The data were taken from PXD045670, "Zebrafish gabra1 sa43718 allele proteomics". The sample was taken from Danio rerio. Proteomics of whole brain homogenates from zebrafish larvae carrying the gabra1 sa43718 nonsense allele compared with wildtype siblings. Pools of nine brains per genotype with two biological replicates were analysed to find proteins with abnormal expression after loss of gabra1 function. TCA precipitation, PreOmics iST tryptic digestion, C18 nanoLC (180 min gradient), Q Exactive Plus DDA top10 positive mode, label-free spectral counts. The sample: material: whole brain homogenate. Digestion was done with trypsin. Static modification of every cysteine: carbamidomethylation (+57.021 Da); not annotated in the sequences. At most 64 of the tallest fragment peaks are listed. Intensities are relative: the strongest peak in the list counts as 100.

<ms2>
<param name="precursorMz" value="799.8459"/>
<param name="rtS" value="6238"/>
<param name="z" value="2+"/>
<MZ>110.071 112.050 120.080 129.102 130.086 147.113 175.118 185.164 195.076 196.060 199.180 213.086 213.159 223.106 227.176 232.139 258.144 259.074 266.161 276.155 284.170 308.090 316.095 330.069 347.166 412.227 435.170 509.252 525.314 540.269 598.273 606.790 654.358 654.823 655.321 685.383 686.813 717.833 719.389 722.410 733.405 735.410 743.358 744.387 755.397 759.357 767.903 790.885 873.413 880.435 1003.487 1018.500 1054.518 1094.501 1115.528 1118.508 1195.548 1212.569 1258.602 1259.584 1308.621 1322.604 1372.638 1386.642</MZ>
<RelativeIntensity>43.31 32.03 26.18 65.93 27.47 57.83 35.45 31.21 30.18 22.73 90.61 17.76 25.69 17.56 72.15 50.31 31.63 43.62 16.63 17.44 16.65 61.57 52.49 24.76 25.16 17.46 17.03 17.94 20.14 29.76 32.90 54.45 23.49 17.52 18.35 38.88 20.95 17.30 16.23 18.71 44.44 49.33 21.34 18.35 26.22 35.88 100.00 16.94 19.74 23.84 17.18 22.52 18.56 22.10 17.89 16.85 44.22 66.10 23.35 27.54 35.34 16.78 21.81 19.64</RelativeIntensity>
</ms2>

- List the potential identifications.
  EM(+15.99)GFDTM(+15.99)TEIQHK, confident

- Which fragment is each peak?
  147.113 is y_1, 284.170 is y_2, 412.227 is y_3, 525.314 is y_4, 654.358 is y_5, 755.397 is y_6, 1003.487 is y_8, 1118.508 is y_9, 1322.604 is y_11, 129.102 is y_1-H2O, 130.086 is y_1-NH3, 266.161 is y_2-H2O, 1054.518 is y_9-CH4SO, 1258.602 is y_11-CH4SO, 213.086 is b_2-CH4SO, 259.074 is b_2-H2O, 316.095 is b_3-H2O, 110.071 is imm(H), 120.080 is imm(F)

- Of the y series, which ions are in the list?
  y1, y2, y3, y4, y5, y6, y8, y9 and y11.

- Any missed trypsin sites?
  No.